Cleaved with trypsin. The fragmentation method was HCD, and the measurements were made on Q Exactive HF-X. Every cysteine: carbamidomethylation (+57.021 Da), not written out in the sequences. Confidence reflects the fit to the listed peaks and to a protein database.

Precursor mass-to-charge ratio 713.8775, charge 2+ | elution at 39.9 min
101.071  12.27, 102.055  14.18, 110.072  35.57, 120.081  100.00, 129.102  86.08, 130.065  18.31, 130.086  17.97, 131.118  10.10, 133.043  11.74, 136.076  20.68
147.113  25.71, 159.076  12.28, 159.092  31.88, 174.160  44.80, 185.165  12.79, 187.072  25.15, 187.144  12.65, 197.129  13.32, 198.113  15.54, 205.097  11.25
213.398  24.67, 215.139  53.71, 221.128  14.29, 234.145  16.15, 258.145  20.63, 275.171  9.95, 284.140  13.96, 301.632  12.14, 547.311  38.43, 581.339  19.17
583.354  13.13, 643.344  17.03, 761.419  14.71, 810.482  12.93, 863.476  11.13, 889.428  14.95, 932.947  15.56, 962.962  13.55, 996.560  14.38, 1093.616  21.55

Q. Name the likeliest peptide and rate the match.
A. GEFPWQVHLVSK, high

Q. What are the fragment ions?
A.
| m/z | ion |
|---|---|
| 147.113 | y1 |
| 234.145 | y2 |
| 583.354 | y5 |
| 810.482 | y7 |
| 996.560 | y8 |
| 1093.616 | y9 |
| 547.311 | y9 2+ |
| 187.072 | b2 |
| 129.102 | y1-H2O |
| 130.086 | y1-NH3 |
| 159.076 | a2 |
| 284.140 | int PW |
| 101.071 | imm(Q) |
| 102.055 | imm(E) |
| 110.072 | imm(H) |
| 120.081 | imm(F) |
| 159.092 | imm(W) |

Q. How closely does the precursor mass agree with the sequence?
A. The deviation from the calculated m/z of 713.8775 is 0.0 ppm.